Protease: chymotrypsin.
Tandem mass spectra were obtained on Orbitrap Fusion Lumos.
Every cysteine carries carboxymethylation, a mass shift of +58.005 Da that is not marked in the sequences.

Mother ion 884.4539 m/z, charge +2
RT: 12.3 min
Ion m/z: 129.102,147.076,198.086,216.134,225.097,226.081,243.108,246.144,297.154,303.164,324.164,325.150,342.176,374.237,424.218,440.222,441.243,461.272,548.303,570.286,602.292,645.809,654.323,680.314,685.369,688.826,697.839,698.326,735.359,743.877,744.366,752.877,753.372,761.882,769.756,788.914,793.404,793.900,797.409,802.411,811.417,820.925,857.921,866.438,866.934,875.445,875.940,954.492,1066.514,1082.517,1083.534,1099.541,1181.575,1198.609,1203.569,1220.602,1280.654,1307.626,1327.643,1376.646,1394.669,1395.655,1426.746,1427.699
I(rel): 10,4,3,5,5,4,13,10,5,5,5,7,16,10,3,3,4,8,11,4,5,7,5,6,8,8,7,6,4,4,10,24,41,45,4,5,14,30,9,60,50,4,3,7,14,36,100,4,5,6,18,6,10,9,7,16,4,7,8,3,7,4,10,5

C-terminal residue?
Q = glutamine.

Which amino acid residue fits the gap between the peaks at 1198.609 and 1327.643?
Here the gap is 129.034, a match for glutamate (E) with its residue mass of 129.043.

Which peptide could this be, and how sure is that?
* QNVVEVREEHSSKVQ, confident, 99%

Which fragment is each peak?
147.076 [y1]; 216.134 [internal SK]; 225.097 [b2-H2O]; 226.081 [b2-NH3]; 243.108 [b2]; 246.144 [y2]; 303.164 [internal SSK]; 324.164 [b3-H2O]; 325.150 [b3-NH3]; 342.176 [b3]; 374.237 [y3]; 424.218 [b4-NH3]; 440.222 [internal HSSK]; 441.243 [b4]; 461.272 [y4]; 548.303 [y5]; 570.286 [b5]; 602.292 [b10-NH3(2+)]; 645.809 [b11-NH3(2+)]; 654.323 [b11(2+)]; 685.369 [y6]; 688.826 [b12-H2O(2+)]; 697.839 [b12(2+)]; 752.877 [b13-H2O(2+)]; 753.372 [b13-NH3(2+)]; 761.882 [b13(2+)]; 802.411 [b14-H2O(2+)]; 811.417 [b14(2+)]; 875.445 [parent-H2O(2+)]; 875.940 [parent-NH3(2+)]; 954.492 [b8]; 1066.514 [b9-NH3]; 1082.517 [y9-NH3]; 1083.534 [b9]; 1099.541 [y9]; 1181.575 [y10-NH3]; 1198.609 [y10]; 1203.569 [b10-NH3]; 1220.602 [b10]; 1307.626 [b11]; 1327.643 [y11]; 1376.646 [b12-H2O]; 1394.669 [b12]; 1426.746 [y12]

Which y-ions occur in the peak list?
y1, y2, y3, y4, y5, y6, y9, y10, y11 and y12.

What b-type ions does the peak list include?
b2, b3, b4, b5, b8, b9, b10, b11, b12, b13 and b14.

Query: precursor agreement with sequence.
The theoretical value, m/z 884.4528, yields a relative error of +1.2 ppm.

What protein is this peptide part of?
Semenogelin-1 (SEMG1, P04279), residues 221 to 235.